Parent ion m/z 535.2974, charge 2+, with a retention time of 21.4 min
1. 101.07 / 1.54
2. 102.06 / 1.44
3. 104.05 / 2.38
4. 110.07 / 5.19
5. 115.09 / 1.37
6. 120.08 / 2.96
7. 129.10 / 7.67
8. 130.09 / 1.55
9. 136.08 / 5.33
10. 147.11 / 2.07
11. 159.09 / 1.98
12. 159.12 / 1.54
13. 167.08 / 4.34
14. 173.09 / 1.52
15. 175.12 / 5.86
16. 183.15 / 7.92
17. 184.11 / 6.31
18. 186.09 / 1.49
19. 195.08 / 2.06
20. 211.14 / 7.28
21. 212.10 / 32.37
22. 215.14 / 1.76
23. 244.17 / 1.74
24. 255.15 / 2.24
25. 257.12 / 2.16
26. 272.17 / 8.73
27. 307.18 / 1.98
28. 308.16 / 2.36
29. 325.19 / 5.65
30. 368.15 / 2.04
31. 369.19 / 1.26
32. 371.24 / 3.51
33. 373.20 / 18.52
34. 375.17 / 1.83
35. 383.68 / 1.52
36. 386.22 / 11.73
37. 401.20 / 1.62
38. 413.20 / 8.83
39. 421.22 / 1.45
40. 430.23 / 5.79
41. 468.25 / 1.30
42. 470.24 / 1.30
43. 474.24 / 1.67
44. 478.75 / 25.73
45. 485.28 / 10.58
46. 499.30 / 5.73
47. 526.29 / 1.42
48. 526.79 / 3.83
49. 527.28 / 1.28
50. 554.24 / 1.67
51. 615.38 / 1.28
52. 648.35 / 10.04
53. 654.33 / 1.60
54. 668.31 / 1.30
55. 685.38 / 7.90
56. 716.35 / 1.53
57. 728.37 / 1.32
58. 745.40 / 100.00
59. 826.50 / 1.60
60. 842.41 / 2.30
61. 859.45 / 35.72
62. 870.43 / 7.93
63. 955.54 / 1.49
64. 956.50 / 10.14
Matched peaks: y1 +R = 175.12, y2 +P = 272.17, y3 +V = 371.24, y4 +N = 485.28, y5 +Y = 648.35, y6 +P = 745.40, y6 2+ = 373.20, y7 +N = 859.45, y7 2+ = 430.23, y8 +P = 956.50, y8 2+ = 478.75, b2 +LP = 211.14, b3 +N = 325.19, y2-NH3 = 255.15, y6-NH3 = 728.37, y7-NH3 = 842.41, y8-NH3 2+ = 470.24, b3-H2O = 307.18, b3-NH3 = 308.16, a2 = 183.15, precursor-H2O 2+ = 526.29, precursor-NH3 2+ = 526.79, PN-CO internal = 184.11, PN internal = 212.10, NPY internal = 375.17, imm(Y) = 136.08
Hits:
1) LPNPYNVPR [99%]
Modified residues: none | Molecular formula: C49H76N14O13 | Calculated monoisotopic mass: 1068.5716 Da | Precursor error: +8.1 ppm | Share of listed intensity explained: 74% | Cleavages seen: 8 of 8 | Protein: ATPase domain protein (DVU_1109, Q72D22) | Protein positions: 83-91 | Organism: Nitratidesulfovibrio vulgaris | Measured neutral mass: 1068.580 Da | Order taken from the database: none

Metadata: The study covers Nitratidesulfovibrio vulgaris str. Hildenborough and Methanococcus maripaludis S2. Sample details: material: whole cells; medium: CCMA medium, anaerobic, 37 °C; time: stationary phase. Protease used: trypsin. The peptide ions were fragmented by HCD; the mass spectrometer was Orbitrap Exploris 480.